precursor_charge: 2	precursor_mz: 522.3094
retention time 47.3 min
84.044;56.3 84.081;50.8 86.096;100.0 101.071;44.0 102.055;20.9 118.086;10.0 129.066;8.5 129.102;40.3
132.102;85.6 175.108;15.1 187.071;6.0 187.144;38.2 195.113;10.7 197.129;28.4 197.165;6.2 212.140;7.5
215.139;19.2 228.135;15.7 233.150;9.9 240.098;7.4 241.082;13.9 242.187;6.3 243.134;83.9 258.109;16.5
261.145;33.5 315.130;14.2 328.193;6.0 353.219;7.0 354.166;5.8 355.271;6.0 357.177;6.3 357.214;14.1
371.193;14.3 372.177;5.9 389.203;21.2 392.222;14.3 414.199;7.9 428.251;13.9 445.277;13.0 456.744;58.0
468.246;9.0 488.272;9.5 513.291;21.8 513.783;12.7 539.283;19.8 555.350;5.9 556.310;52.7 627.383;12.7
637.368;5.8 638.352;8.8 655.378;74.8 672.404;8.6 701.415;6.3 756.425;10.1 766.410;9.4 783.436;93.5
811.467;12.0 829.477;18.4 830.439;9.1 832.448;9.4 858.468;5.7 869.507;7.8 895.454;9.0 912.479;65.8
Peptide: KLDAQVKEL
Assignment confidence: 90%
Also possible: KLLAEQQTL (5%)
More than one peptide fits the precursor and some of the fragments.
PTMs: none
Calculated monoisotopic mass: 1042.6023 Da
Mass error: +1.9 ppm
Precursor neutral mass: 1042.604 Da
Fragment assignments under the best match:
imm E-H2O 84.044
imm K-NH3 84.081
imm L/I 86.096
imm Q 101.071
imm E 102.055
y1 132.102
b2 242.187
y2-H2O 243.134
y2 261.145
internal DAQ 315.130
b6++ 328.193
b3 357.214
internal DAQV 414.199
b4 428.251
b5-NH3 539.283
b5 556.310
a6 627.383
b6-H2O 637.368
b6-NH3 638.352
b6 655.378

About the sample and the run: Sample from Homo sapiens. Experimental condition: run type: fraction series; strain: SK-N-MC expressing HLA-A*02:01; material: cells; health: Ewing sarcoma; treatment: interferon gamma; dose: 100 IU/mL; time: 24 h; extract: HLA class I peptides (bb7.2 immunoprecipitation); fraction: 6. The spectra come from peptides that were not subjected to protease digestion. Mass spectrometer Orbitrap Fusion, fragmentation HCD.